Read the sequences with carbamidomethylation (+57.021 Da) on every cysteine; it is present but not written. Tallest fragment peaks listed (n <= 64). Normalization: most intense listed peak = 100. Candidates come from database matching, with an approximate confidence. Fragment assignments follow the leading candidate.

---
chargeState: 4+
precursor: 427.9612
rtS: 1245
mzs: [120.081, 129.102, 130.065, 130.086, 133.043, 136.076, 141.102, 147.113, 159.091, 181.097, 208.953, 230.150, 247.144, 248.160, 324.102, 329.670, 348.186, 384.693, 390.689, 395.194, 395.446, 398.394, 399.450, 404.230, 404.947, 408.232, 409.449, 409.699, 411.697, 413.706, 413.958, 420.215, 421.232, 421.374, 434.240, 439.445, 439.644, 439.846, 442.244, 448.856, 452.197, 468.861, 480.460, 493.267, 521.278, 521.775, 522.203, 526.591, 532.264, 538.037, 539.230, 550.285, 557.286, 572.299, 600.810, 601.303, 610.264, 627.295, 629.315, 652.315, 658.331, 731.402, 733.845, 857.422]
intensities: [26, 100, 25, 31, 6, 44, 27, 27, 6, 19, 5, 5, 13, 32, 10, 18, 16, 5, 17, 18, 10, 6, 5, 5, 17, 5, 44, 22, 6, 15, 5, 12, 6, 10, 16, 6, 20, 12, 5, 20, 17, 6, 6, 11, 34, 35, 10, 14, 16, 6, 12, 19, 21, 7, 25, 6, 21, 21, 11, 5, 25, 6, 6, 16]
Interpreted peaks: 129.102 -> y1-18, 130.086 -> y1-17, 133.043 -> C(cam) immonium, 136.076 -> Y immonium, 147.113 -> y1, 159.091 -> W immonium, 230.150 -> y2-18, 248.160 -> y2, 329.670 -> y5^2, 384.693 -> y6-18^2, 420.215 -> y7-18^2, 434.240 -> y3, 442.244 -> int K(+114.04)AQ, 452.197 -> b3, 521.278 -> y4, 522.203 -> b4-17, 539.230 -> b4, 550.285 -> y8^2, 610.264 -> b5, 629.315 -> y10^2, 658.331 -> y5, 857.422 -> y7
Ranking: {"KYCSAK(+114.04)AQHSWTK": "high, 95%"}
Molecular formula: C74H113N23O22S
Monoisotopic mass: 1707.8151 Da
Error: +0.3 ppm
Protein match: C3H1-type domain-containing protein (Zc3h7a, Q3UBH9)
Location: 728-740
Measured neutral mass: 1707.816 Da
Order not shown by the fragments: K1-C3, A7-Q8

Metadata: organism=Mus musculus. Sample details: material: macrophages; treatment: vehicle (PBS); extract: K-ε-GG ubiquitin remnant peptide enrichment. Protease used: trypsin. Instrument: Q Exactive, HCD.